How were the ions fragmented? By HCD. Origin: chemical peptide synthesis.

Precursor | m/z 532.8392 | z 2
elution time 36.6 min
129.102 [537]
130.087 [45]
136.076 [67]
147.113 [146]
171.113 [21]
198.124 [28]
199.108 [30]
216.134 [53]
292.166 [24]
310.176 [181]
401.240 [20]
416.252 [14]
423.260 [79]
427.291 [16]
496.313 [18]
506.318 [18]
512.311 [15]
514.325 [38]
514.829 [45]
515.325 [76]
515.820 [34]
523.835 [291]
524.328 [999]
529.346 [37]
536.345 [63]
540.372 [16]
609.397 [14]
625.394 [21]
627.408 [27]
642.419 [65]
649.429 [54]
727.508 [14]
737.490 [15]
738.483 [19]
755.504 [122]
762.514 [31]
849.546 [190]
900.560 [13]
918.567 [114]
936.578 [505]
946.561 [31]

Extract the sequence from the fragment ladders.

A precursor at m/z 532.8392 with charge 2+ means a neutral mass of 1063.664 Da.

y series, read from the C-terminus, starting from water plus a proton (19.018):
y1 147.113: +128.095 = K
y2 310.176: +163.063 = Y
y3 423.260: +113.084 = L/I
y4 536.345: +113.085 = L/I
y5 649.429: +113.084 = L/I
y6 762.514: +113.085 = L/I
y7 849.546: +87.032 = S
y8 936.578: +87.032 = S
MH+ - last y ion: 128.09 = K

The b series goes from the N-terminus, and its starting value is a proton (1.007):
b2 216.134: +215.127 = possibly K + S
b4 416.252: +200.118 = possibly L/I + S, or T + V
b6 642.419: +226.167 = a gap consistent with L/I + L/I
b7 755.504: +113.085 = L/I
b8 918.567: +163.063 = Y
Subtracting water and the last b ion from MH+: 128.09 = K

Peptide match KSSLLLLYK; calc. mass 1063.664 Da. The mass differences alone cannot distinguish L from I.

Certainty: 0.99
Explained peaks:
147.113  y1
310.176  y2
423.260  y3
536.345  y4
649.429  y5
762.514  y6
849.546  y7
936.578  y8
216.134  b2
416.252  b4
642.419  b6
755.504  b7
918.567  b8
129.102  y1-H2O
130.087  y1-NH3
292.166  y2-H2O
198.124  b2-H2O
199.108  b2-NH3
512.311  b5-NH3
625.394  b6-NH3
737.490  b7-H2O
738.483  b7-NH3
900.560  b8-H2O
727.508  a7
523.835  prec-H2O 2+
524.328  prec-NH3 2+
401.240  internal SSLL
427.291  internal SLLL
136.076  Imm-Y